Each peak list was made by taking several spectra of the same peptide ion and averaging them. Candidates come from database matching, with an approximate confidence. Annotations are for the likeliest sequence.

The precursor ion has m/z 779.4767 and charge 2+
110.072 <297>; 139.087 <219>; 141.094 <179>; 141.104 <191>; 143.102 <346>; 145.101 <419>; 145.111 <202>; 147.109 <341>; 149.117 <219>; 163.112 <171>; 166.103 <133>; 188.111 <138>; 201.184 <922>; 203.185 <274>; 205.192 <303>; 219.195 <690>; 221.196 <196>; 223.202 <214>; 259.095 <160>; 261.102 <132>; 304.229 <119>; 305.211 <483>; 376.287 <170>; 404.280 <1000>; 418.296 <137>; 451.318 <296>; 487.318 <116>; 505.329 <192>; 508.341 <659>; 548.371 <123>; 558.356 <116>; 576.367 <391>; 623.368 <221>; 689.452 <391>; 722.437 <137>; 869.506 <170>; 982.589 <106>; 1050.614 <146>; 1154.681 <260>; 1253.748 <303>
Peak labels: {"y1": 451.318, "y2": 508.341, "y3": 623.368, "y4": 722.437, "y5": 869.506, "y6": 982.589, "y8": 1154.681, "b1": 404.280, "b2": 505.329, "b3": 576.367, "b4": 689.452, "b7": 1050.614, "b2-H2O": 487.318, "b3-H2O": 558.356, "a1": 376.287, "a3": 548.371, "whole tag": 305.211}
Plausible peptides:
* (+304.21)-VTALFVDGK(+304.21), probability 0.99
Calculated monoisotopic mass: 1556.9388 Da | Explained intensity: 44% | Backbone bonds with an ion: 8 of 8 | Source protein: Alanine--tRNA ligase (alaS, P00957) | Residues: 470-478 | Organism: Escherichia coli | Stretches of unproven order: none

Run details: The specimen is from Escherichia coli. Fragmentation was carried out by HCD.